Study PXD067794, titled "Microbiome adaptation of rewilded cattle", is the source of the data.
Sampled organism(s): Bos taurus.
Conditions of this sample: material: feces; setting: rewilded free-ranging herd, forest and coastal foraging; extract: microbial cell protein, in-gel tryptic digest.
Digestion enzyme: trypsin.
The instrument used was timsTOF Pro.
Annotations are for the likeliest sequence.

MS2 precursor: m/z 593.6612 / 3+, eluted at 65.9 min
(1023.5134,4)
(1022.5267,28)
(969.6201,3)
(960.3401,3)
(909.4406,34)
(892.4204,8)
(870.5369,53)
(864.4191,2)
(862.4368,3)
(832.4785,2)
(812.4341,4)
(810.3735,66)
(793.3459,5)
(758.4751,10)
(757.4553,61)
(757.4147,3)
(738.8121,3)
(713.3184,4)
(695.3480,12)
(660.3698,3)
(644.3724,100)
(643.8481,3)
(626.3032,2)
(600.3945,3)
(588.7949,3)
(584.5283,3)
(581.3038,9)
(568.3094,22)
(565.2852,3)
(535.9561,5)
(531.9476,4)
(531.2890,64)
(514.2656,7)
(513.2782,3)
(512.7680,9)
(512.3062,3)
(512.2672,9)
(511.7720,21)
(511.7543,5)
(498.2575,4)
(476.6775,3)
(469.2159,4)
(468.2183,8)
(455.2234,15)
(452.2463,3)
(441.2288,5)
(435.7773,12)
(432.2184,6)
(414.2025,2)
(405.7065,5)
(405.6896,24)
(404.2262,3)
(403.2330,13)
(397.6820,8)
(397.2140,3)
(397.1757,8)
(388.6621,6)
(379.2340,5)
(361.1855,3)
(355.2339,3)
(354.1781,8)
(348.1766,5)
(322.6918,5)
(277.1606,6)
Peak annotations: 403.2330 y3+; 531.2890 y4+; 644.3724 y5+; 322.6918 y5++; 757.4553 y6+; 379.2340 y6++; 870.5369 y7+; 435.7773 y7++; 969.6201 y8+; 354.1781 b3+; 468.2183 b4+; 581.3038 b5+; 695.3480 b6+; 810.3735 b7+; 909.4406 b8+; 1022.5267 b9+; 513.2782 y4-H2O+; 514.2656 y4-NH3+; 793.3459 b7-NH3+; 892.4204 b8-NH3+; 355.2339 int. LLQ
Putative peptide: PQQNLNDVLLLQLDR
Assignment confidence: 0.99
Mods: none
Calculated mass: 1777.9686 Da
Precursor error: -3.9 ppm
Protein match: Azurocidin (AZU1, A0AAA9RU90)
Residues: 314-328
Taxon: Bos taurus
Neutral mass: 1777.962 Da